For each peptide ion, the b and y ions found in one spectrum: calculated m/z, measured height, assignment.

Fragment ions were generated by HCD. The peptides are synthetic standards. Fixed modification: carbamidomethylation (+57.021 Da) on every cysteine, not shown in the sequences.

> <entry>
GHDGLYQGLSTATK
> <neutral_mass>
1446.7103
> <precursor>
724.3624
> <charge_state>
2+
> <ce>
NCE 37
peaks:
195.088 / 100 [b2]
248.160 / 31 [y2]
310.115 / 29 [b3]
507.277 / 24 [y5]
480.220 / 23 [b5]
677.383 / 22 [y7]
367.136 / 21 [b4]
147.113 / 16 [y1]
420.245 / 16 [y4]
968.505 / 16 [y9]
319.198 / 15 [y3]
828.363 / 13 [b8]
643.283 / 11 [b6]
805.441 / 11 [y8]
1138.610 / 11 [y11]
1253.637 / 10 [y12]
771.342 / 8 [b7]
941.448 / 7 [b9]
620.361 / 6 [y6]
414.685 / 3 [b8^2]
1081.589 / 3 [y10]
695.852 / 2 [y13^2]
1028.480 / 2 [b10]
1129.527 / 1 [b11]
1200.564 / 1 [b12]
$$$$

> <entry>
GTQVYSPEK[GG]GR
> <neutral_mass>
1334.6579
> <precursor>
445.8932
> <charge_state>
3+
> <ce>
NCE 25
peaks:
350.690 / 100 [y5^2]
700.374 / 60 [y5]
394.206 / 43 [y6^2]
787.406 / 33 [y6]
475.738 / 25 [y7^2]
474.278 / 22 [y3]
950.469 / 21 [y7]
159.076 / 19 [b2]
581.280 / 14 [b10^2]
603.321 / 14 [y4]
525.272 / 12 [y8^2]
232.140 / 11 [y2]
287.135 / 10 [b3]
386.203 / 7 [b4]
589.302 / 6 [y9^2]
237.643 / 2 [y3^2]
549.267 / 2 [b5]
636.299 / 2 [b6]
$$$$

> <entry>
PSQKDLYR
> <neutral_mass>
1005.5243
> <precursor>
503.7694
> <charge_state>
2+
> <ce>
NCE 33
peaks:
566.293 / 100 [y4]
909.479 / 89 [y7]
175.119 / 88 [y1]
455.243 / 83 [y7^2]
694.388 / 81 [y5]
451.266 / 51 [y3]
822.447 / 44 [y6]
185.092 / 28 [b2]
338.182 / 17 [y2]
313.151 / 10 [b3]
347.698 / 10 [y5^2]
411.727 / 9 [y6^2]
441.246 / 7 [b4]
556.273 / 6 [b5]
$$$$

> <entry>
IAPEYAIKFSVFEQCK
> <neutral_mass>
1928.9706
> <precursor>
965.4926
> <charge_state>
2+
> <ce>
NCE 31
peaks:
873.432 / 100 [y14^2]
1172.577 / 48 [y9]
1044.482 / 43 [y8]
307.143 / 25 [y2]
897.413 / 23 [y7]
1285.661 / 22 [y10]
574.287 / 19 [b5]
711.313 / 18 [y5]
908.951 / 18 [y15^2]
645.324 / 17 [b6]
1356.698 / 17 [y11]
760.384 / 16 [y12^2]
147.113 / 12 [y1]
564.245 / 12 [y4]
610.340 / 11 [b11^2]
1519.761 / 10 [y12]
435.202 / 8 [y3]
185.128 / 7 [b2]
1745.857 / 6 [y14]
810.381 / 5 [y6]
411.224 / 4 [b4]
824.906 / 4 [y13^2]
1033.572 / 4 [b9]
586.792 / 3 [y9^2]
758.408 / 3 [b7]
892.440 / 3 [b15^2]
1623.842 / 3 [b14]
643.334 / 2 [y10^2]
$$$$

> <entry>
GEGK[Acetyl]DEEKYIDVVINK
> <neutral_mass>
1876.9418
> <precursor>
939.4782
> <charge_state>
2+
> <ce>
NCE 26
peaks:
261.156 / 100 [y2]
374.240 / 79 [y3]
846.446 / 71 [y14^2]
1504.717 / 68 [b13]
1306.580 / 51 [b11]
1405.648 / 46 [b12]
572.377 / 45 [y5]
703.328 / 45 [b12^2]
1617.801 / 44 [b14]
473.308 / 41 [y4]
653.794 / 34 [b11^2]
963.551 / 30 [y8]
752.862 / 27 [b13^2]
687.404 / 25 [y6]
1091.646 / 25 [y9]
1191.553 / 25 [b10]
1464.758 / 21 [y12]
1220.688 / 19 [y10]
147.113 / 18 [y1]
1078.469 / 18 [b9]
800.488 / 16 [y7]
787.310 / 15 [b7]
1349.731 / 15 [y11]
529.225 / 12 [b5]
414.198 / 11 [b4]
915.405 / 10 [b8]
817.935 / 6 [y13^2]
910.967 / 6 [y15^2]
658.268 / 5 [b6]
866.425 / 4 [b15^2]
1731.844 / 4 [b15]
187.071 / 3 [b2]
809.404 / 3 [b14^2]
$$$$